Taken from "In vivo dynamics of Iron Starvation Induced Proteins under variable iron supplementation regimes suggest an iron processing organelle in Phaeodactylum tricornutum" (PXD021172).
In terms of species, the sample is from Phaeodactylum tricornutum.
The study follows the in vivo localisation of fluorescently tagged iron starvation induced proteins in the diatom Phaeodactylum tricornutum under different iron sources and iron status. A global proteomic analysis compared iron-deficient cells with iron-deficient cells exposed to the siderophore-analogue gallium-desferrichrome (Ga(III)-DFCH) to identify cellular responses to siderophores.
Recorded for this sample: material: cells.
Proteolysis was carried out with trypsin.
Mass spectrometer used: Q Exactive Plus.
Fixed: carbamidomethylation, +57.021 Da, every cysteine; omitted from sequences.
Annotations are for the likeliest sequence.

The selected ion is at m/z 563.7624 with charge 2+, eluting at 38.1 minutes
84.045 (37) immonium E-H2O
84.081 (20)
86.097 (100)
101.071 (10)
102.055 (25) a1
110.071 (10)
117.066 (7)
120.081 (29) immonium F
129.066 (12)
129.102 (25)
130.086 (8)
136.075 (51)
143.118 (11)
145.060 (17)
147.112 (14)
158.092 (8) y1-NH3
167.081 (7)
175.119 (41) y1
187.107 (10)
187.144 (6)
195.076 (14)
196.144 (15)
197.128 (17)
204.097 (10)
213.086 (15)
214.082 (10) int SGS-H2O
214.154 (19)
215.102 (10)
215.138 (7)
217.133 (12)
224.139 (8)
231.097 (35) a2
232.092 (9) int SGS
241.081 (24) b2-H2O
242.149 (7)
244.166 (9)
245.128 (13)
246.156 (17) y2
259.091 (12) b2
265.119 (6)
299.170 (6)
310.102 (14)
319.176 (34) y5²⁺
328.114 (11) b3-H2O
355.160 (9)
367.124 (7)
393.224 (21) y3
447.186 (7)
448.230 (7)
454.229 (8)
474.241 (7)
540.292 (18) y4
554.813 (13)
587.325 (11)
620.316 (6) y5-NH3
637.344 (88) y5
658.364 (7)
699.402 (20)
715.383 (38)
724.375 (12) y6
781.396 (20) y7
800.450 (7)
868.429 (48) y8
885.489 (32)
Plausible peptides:
- EESGSPFFAR: 99%
Modified residues: none; Elemental formula: C50H71N13O17; Protein: Zeta-carotene desaturase, chloroplastic/chromoplastic (ZDS, B7FPC4); Residues: 576-585; Organism: Phaeodactylum tricornutum; Precursor neutral mass: 1125.510 Da; Order not shown by the fragments: none
Apparently also in the isolation window: QLGLGALNNAR (2+), giving 242.149 b2 | 299.170 b3 | 474.241 y4 | 587.325 y5 | 658.364 y6 | 715.383 y7 | 885.489 y9